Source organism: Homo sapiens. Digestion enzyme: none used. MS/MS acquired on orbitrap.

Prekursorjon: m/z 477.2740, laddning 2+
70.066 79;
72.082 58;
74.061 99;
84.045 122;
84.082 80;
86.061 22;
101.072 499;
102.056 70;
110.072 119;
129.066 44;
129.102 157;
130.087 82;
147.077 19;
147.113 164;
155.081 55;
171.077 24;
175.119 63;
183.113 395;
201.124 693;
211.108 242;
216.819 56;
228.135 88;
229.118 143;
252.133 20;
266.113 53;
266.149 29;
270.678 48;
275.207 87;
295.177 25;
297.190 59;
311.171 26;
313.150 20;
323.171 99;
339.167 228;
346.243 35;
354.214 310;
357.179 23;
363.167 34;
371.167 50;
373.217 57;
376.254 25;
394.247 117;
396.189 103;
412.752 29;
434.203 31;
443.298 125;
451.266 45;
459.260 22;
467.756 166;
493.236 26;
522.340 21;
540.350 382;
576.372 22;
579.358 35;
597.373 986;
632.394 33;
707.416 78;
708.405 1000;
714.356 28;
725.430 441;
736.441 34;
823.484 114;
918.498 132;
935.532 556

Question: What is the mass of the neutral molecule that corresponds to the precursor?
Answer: It comes to 952.533 Da, via (m/z − 1.00728) × 2.

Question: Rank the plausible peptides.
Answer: {"EVQGPPAKK": "confident, 99%"}

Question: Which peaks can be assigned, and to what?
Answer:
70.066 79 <Imm-P>;
72.082 58 <Imm-V>;
74.061 99 <n/a>;
84.045 122 <Imm-E-H2O>;
84.082 80 <Imm-K-NH3>;
86.061 22 <n/a>;
101.072 499 <Imm-Q>;
102.056 70 <a(1)>;
110.072 119 <n/a>;
129.066 44 <n/a>;
129.102 157 <y(1)-H2O>;
130.087 82 <y(1)-NH3>;
147.077 19 <n/a>;
147.113 164 <y(1)>;
155.081 55 <int(GP)>;
171.077 24 <n/a>;
175.119 63 <n/a>;
183.113 395 <n/a>;
201.124 693 <a(2)>;
211.108 242 <b(2)-H2O>;
216.819 56 <n/a>;
228.135 88 <int(VQ)>;
229.118 143 <b(2)>;
252.133 20 <int(GPP)>;
266.113 53 <n/a>;
266.149 29 <int(PPA)>;
270.678 48 <y(5)++>;
275.207 87 <y(2)>;
295.177 25 <n/a>;
297.190 59 <int(PAK)>;
311.171 26 <n/a>;
313.150 20 <n/a>;
323.171 99 <int(GPPA)>;
339.167 228 <b(3)-H2O>;
346.243 35 <y(3)>;
354.214 310 <n/a>;
357.179 23 <b(3)>;
363.167 34 <n/a>;
371.167 50 <n/a>;
373.217 57 <n/a>;
376.254 25 <n/a>;
394.247 117 <int(PPAK)>;
396.189 103 <b(4)-H2O>;
412.752 29 <y(8)++>;
434.203 31 <n/a>;
443.298 125 <y(4)>;
451.266 45 <n/a>;
459.260 22 <n/a>;
467.756 166 <n/a>;
493.236 26 <b(5)-H2O>;
522.340 21 <n/a>;
540.350 382 <y(5)>;
576.372 22 <n/a>;
579.358 35 <n/a>;
597.373 986 <y(6)>;
632.394 33 <n/a>;
707.416 78 <n/a>;
708.405 1000 <y(7)-NH3>;
714.356 28 <n/a>;
725.430 441 <y(7)>;
736.441 34 <n/a>;
823.484 114 <n/a>;
918.498 132 <n/a>;
935.532 556 <n/a>

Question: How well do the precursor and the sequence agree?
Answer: Calculated m/z 477.2744 implies an error of -0.8 ppm.

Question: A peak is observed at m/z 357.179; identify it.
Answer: The ion observed at m/z 357.179 is b(3). It represents the first 3 residues (EVQ), charge 1+.

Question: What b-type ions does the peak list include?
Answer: b2 and b3.